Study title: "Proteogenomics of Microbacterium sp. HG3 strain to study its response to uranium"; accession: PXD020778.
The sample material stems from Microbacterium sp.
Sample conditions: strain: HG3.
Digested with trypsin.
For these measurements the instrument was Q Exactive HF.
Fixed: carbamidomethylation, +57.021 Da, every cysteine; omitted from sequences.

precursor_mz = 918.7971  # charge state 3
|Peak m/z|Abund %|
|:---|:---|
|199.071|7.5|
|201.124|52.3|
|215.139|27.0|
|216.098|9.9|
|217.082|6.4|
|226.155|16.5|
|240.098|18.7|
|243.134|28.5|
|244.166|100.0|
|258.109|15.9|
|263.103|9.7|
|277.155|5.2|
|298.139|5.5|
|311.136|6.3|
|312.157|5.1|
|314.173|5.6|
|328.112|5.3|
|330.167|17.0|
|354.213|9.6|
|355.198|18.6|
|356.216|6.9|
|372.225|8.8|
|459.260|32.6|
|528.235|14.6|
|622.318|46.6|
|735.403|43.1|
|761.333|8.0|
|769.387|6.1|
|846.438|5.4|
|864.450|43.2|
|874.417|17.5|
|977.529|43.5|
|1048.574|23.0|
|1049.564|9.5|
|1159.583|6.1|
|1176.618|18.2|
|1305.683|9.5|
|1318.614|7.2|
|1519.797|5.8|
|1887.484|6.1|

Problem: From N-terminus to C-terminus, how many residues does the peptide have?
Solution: Residue count: 24.

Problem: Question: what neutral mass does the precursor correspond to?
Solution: 2753.369 Da, which is the difference m/z − 1.00728 multiplied by 3.

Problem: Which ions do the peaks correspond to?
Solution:
| m/z | ion |
|---|---|
| 244.166 | y2 |
| 372.225 | y3 |
| 459.260 | y4 |
| 622.318 | y5 |
| 735.403 | y6 |
| 864.450 | y7 |
| 977.529 | y8 |
| 1048.574 | y9 |
| 1176.618 | y10 |
| 1305.683 | y11 |
| 1519.797 | y13 |
| 201.124 | b2 |
| 330.167 | b3 |
| 761.333 | b7 |
| 874.417 | b8 |
| 226.155 | y2-H2O |
| 354.213 | y3-H2O |
| 355.198 | y3-NH3 |
| 846.438 | y7-H2O |
| 1159.583 | y10-NH3 |
| 312.157 | b3-H2O |
| 528.235 | b5-H2O |
| 1318.614 | b12-H2O |
| 199.071 | int. ES-H2O |
| 215.139 | int. TL |
| 216.098 | int. SQ |
| 217.082 | int. ES |
| 240.098 | int. EQ-H2O |
| 243.134 | int. LE |
| 258.109 | int. EQ |
| 263.103 | int. FD |
| 277.155 | int. IY |
| 314.173 | int. ALE |
| 356.216 | int. LEI |

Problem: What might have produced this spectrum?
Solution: SLESESQIFDVTLEQALEIYSQPK - very strong